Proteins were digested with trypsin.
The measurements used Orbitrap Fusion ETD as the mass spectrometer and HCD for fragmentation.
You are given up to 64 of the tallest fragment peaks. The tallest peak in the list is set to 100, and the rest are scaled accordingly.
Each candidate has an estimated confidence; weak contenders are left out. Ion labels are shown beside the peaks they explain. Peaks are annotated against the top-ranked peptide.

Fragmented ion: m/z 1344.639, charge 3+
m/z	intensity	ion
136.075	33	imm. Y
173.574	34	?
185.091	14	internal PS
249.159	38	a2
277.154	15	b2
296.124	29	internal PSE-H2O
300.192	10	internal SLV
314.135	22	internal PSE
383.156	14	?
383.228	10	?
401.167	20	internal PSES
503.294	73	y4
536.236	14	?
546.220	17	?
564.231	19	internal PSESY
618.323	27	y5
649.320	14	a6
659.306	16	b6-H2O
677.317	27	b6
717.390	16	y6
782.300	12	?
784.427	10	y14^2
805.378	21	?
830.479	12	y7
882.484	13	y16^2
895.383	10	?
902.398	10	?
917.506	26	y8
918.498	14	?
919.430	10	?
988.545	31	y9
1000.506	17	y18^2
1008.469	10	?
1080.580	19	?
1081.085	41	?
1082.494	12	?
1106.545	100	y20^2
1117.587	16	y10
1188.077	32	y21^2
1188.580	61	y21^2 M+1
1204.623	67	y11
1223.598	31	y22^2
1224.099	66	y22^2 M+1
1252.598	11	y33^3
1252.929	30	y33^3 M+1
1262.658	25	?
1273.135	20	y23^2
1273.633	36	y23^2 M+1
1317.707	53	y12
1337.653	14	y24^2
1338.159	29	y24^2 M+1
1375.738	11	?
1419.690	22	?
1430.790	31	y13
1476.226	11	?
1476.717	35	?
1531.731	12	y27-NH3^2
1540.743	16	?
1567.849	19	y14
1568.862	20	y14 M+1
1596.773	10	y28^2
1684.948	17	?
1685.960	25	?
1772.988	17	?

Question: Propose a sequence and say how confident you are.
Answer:
  LYPSESYLQNYEVAYPDC[Methylthio]SPVHLISEASLVDLNTR (0.99)